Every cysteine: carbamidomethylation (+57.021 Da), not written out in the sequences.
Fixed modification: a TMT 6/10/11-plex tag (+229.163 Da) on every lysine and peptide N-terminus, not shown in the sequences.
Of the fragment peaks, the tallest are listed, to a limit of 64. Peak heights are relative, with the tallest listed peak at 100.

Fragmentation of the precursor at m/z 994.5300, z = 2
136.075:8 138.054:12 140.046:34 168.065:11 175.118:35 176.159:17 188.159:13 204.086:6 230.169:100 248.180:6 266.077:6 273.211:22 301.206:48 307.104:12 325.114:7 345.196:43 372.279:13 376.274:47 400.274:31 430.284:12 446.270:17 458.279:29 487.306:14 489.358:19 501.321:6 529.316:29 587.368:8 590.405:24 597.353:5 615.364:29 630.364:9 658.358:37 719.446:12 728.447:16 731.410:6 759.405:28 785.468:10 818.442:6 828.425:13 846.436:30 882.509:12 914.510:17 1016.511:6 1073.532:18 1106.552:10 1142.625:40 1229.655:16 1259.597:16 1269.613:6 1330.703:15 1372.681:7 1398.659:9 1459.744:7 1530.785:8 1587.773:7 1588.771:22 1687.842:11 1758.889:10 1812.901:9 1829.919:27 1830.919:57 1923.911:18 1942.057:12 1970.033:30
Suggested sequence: DLAETSPYYETLK (confidence 99%)
Molecular formula: C85[13C]8H144N16[15N]2O29
Precursor mass error: -5.1 ppm
Matched intensity: 48%
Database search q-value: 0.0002
Neutral mass: 1987.045 Da
Residues the ladder does not order: P7-Y8
Peak identities:
136.075 8 imm Y
138.054 12 ?
140.046 34 ?
168.065 11 ?
175.118 35 ?
176.159 17 ?
188.159 13 ?
204.086 6 ?
230.169 100 cleaved tag
248.180 6 ?
266.077 6 ?
273.211 22 ?
301.206 48 ?
307.104 12 ?
325.114 7 ?
345.196 43 b1+
372.279 13 ?
376.274 47 y1+
400.274 31 ?
430.284 12 a2+
446.270 17 ?
458.279 29 b2+
487.306 14 ?
489.358 19 y2+
501.321 6 a3+
529.316 29 b3+
587.368 8 ?
590.405 24 y3+
597.353 5 ?
615.364 29 ?
630.364 9 a4+
658.358 37 b4+
719.446 12 y4+
728.447 16 ?
731.410 6 a5+
759.405 28 b5+
785.468 10 ?
818.442 6 a6+
828.425 13 b6-H2O+
846.436 30 b6+
882.509 12 y5+
914.510 17 ?
1016.511 6 ?
1073.532 18 ?
1106.552 10 b8+
1142.625 40 y7+
1229.655 16 y8+
1259.597 16 ?
1269.613 6 b9+
1330.703 15 y9+
1372.681 7 ?
1398.659 9 b10+
1459.744 7 y10+
1530.785 8 y11+
1587.773 7 ?
1588.771 22 ?
1687.842 11 ?
1758.889 10 ?
1812.901 9 ?
1829.919 27 ?
1830.919 57 ?
1923.911 18 ?
1942.057 12 ?
1970.033 30 ?

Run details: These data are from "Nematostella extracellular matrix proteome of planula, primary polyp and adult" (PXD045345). Sample from Nematostella vectensis. The sample: material: decellularized mesoglea (extracellular matrix). The digestion used trypsin. MS used: Q Exactive.